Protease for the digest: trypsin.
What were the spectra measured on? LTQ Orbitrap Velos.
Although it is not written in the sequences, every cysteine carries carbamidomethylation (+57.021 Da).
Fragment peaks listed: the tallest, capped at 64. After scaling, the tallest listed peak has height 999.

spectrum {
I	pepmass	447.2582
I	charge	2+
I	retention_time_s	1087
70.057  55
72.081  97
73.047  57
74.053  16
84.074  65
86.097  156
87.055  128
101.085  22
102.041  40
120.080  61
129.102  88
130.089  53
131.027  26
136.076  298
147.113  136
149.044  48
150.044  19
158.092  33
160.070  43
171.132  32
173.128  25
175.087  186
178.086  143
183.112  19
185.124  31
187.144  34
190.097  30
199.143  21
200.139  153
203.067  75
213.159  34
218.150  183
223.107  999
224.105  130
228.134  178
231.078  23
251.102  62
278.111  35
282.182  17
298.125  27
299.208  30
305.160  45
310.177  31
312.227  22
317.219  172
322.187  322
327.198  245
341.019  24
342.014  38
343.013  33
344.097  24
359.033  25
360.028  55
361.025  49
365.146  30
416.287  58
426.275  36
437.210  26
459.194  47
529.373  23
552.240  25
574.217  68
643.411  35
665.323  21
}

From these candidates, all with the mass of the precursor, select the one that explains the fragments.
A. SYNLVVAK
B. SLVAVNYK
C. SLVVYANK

(A)
Matched b and y ions stand at 8 for A, 2 for B and 1 for C.

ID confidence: 99%
Interpreted peaks:
147.113	y1
218.150	y2
317.219	y3
416.287	y4
529.373	y5
643.411	y6
251.102	b2
365.146	b3
129.102	y1-18
200.139	y2-18
299.208	y3-18
223.107	a2
199.143	int. VV
213.159	int. LV
228.134	int. NL
278.111	int. YN
312.227	int. LVV
72.081	imm. V
86.097	imm. L/I
87.055	imm. N
136.076	imm. Y